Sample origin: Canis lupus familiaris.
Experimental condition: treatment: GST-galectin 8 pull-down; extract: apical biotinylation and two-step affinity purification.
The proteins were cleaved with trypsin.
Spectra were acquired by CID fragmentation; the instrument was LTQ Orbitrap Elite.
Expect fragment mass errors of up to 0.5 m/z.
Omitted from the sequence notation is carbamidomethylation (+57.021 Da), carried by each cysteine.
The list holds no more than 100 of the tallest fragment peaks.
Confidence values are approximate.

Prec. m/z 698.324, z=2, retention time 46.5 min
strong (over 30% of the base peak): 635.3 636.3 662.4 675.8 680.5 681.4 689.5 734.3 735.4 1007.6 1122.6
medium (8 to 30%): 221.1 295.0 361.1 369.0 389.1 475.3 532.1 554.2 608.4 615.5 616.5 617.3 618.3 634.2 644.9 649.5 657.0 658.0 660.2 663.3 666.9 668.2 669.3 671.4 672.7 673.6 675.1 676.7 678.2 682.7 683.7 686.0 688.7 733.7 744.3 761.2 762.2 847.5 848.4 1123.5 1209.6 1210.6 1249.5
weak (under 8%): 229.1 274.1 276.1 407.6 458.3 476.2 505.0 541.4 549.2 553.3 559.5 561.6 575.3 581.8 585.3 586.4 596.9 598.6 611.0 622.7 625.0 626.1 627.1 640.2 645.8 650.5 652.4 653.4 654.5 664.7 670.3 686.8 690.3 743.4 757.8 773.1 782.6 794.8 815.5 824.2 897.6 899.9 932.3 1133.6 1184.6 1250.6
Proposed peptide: WSDCIVCNTLK, 99%
PTMs: only the fixed ones | Chemical formula: C59H94N16O19S2 | Calculated mass: 1394.6323 Da | Cleavages seen: 8 of 10 | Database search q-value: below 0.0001
Fragment annotation: y4 = 475.3, y5 = 635.3, y6 = 734.3, y7 = 847.5, y8 = 1007.6, y9 = 1122.6, y10 = 1209.6, b2 = 274.1, b3 = 389.1, b4 = 549.2, b5 = 662.4, b6 = 761.2, b10 = 1249.5, y4-NH3 = 458.3, y5-H2O = 617.3, b6-H2O = 743.4, a3 = 361.1, p-H2O^2+ = 689.5, y4 isotope = 476.2, y5 isotope = 636.3, b5 isotope = 663.3, y6 isotope = 735.4, b6 isotope = 762.2, y7 isotope = 848.4, y9 isotope = 1123.5, b10 isotope = 1250.6